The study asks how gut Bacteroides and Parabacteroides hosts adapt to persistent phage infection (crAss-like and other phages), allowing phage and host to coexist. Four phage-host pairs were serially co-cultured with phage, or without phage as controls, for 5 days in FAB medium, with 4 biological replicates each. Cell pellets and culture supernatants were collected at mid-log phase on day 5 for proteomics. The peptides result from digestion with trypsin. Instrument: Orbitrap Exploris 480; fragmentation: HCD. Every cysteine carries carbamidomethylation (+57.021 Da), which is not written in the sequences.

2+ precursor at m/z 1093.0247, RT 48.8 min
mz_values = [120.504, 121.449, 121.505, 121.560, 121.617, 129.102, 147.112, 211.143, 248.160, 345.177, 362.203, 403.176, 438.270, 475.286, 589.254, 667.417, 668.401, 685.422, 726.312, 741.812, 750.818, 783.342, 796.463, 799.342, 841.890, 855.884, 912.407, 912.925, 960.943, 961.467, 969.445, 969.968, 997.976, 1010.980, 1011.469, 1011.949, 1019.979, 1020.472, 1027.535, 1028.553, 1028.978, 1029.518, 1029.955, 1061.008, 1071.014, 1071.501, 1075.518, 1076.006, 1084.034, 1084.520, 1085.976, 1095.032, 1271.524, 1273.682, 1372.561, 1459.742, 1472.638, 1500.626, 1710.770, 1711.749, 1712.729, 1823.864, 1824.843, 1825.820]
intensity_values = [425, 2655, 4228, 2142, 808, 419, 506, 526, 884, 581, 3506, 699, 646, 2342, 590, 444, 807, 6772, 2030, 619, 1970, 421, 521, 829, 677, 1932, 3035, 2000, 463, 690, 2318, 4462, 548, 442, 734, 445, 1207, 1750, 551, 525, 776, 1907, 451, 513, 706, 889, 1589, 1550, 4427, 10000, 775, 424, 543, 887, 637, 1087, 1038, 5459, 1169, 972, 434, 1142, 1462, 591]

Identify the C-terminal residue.
Residue: lysine (K).

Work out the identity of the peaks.
y1 (147.112), y2 (248.160), y3 (362.203), y4 (475.286), y6 (685.422), y12 (1273.682), y14 (1459.742), b3 (403.176), b4 (589.254), b5 (726.312), b6 (783.342), b11 (1271.524), b12 (1372.561), b13 (1500.626), b13++ (750.818), b14++ (799.342), b15 (1710.770), b15++ (855.884), b16 (1823.864), b17++ (969.445), b18++ (1019.979), y1-H2O (129.102), y3-NH3 (345.177), y6-H2O (667.417), y6-NH3 (668.401), y7-NH3 (796.463), y17-NH3++ (961.467), b13-H2O++ (741.812), b17-NH3++ (960.943), b18-H2O++ (1010.980), b18-NH3++ (1011.469), a13 (1472.638), prec-NH3++ (1084.520), internal PL (211.143), internal PLLN (438.270)

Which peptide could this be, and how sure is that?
{"MDRWHGEGTSNTQPLLNTK": "99%"}

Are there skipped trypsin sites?
1, on the C-terminal side of R3.

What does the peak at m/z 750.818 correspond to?
m/z 750.818 is identified as b13++, representing the first 13 residues (MDRWHGEGTSNTQ), charge 2+.

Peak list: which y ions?
y1, y2, y3, y4, y6, y12 and y14.

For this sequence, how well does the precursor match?
That is an error of -1.5 ppm, since the calculated m/z is 1093.0264.